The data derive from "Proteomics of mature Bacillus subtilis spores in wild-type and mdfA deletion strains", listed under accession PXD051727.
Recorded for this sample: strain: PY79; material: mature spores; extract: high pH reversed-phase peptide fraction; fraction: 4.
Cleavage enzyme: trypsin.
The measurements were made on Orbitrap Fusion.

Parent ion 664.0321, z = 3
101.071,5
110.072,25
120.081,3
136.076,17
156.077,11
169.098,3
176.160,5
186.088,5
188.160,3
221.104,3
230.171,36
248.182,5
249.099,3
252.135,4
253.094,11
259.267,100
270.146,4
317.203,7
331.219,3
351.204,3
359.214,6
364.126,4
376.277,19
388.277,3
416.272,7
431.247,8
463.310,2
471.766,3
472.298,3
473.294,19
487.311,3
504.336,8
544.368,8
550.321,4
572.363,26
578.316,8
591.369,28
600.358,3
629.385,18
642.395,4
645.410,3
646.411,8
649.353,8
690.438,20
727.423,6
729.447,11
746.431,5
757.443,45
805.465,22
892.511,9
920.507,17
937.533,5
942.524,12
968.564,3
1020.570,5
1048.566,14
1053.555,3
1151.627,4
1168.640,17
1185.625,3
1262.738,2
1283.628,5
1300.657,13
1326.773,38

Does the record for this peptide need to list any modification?
Affirmative: a TMT 6/10/11-plex tag on the N-terminus and a TMT 6/10/11-plex tag on K14.

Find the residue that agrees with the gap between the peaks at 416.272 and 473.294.
The spacing comes out at 57.022. That corresponds to glycine (G), residue mass 57.021.

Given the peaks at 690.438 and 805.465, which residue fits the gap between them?
Measured gap 115.027 versus residue mass 115.027: a match to aspartate (D).

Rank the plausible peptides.
[TMT6plex]-SVGVGQYQHDVSQK[TMT6plex]
Confidence: near certain

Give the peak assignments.
376.28 = y1, 504.34 = y2, 591.37 = y3, 690.44 = y4, 805.47 = y5, 942.52 = y6, 471.77 = y6++, 317.20 = b1, 416.27 = b2, 473.29 = b3, 572.36 = b4, 629.39 = b5, 757.44 = b6, 920.51 = b7, 1048.57 = b8, 1185.63 = b9, 1300.66 = b10, 487.31 = y2-NH3, 1053.56 = y7-NH3, 1283.63 = b10-NH3, 388.28 = a2, 544.37 = a4, 729.45 = a6, 892.51 = a7, 1020.57 = a8, 186.09 = internal-GQ, 253.09 = internal-HD, 101.07 = Imm-Q, 110.07 = Imm-H, 136.08 = Imm-Y, 230.17 = cleaved tag

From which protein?
Uncharacterized protein YdcI (ydcI, O31489), residues 459 to 472.

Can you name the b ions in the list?
b1, b2, b3, b4, b5, b6, b7, b8, b9 and b10.

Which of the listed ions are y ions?
y1, y2, y3, y4, y5 and y6.

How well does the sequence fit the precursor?
Theory gives m/z 664.0301; the error is then +3.0 ppm.